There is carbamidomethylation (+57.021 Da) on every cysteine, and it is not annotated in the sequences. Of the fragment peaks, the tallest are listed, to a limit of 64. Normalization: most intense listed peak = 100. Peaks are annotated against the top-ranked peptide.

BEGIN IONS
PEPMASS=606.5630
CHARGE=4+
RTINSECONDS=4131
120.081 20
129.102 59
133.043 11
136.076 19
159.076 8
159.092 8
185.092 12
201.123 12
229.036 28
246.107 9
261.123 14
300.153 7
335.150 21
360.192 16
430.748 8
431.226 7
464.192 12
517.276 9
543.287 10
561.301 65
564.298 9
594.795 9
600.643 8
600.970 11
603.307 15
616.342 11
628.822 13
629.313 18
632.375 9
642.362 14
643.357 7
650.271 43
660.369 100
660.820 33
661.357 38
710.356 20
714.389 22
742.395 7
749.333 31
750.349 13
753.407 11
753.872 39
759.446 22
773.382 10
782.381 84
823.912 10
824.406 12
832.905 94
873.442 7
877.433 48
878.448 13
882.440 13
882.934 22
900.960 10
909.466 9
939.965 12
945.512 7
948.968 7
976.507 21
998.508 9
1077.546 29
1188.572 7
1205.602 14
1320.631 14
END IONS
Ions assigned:
mz,ion
335.150,y2
464.192,y3
650.271,y4
749.333,y5
877.433,y6
976.507,y7
1077.546,y8
1205.602,y9
603.307,y9^2+
1320.631,y10
660.820,y10^2+
710.356,y11^2+
753.872,y12^2+
782.381,y13^2+
832.905,y14^2+
882.440,y15^2+
561.301,b5
660.369,b6
759.446,b7
430.748,b8^2+
1188.572,y9-NH3
594.795,y9-NH3^2+
773.382,y13-H2O^2+
873.442,y15-H2O^2+
543.287,b5-H2O
642.362,b6-H2O
632.375,a6
159.076,int(TG)
201.123,int(VT)
246.107,int(TGS)
261.123,int(PY)
360.192,int(PYV)
431.226,int(APYV)
133.043,imm. C(cam)
136.076,imm. Y
159.092,imm. W
882.934,y15^2+ isotope
Putative IDs:
* KTAPYVVTGSVDQTVKVWECR (confident, 99%)
Mods: only the fixed ones; Monoisotopic mass: 2422.2315 Da; Mass error: -3.5 ppm; Intensity explained: 70%; Backbone bonds with an ion: 15 of 20; Protein match: Platelet-activating factor acetylhydrolase IB subunit beta (PAFAH1B1, P43034); Protein positions: 390-410; Species: Homo sapiens

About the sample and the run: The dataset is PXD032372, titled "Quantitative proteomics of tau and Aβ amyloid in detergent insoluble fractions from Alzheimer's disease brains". The sample was sourced from Homo sapiens. The sample: material: frontal cortex; clinical group: Alzheimer's disease. The proteins underwent Lys-N digestion. Which instrument and fragmentation? Orbitrap Eclipse and HCD.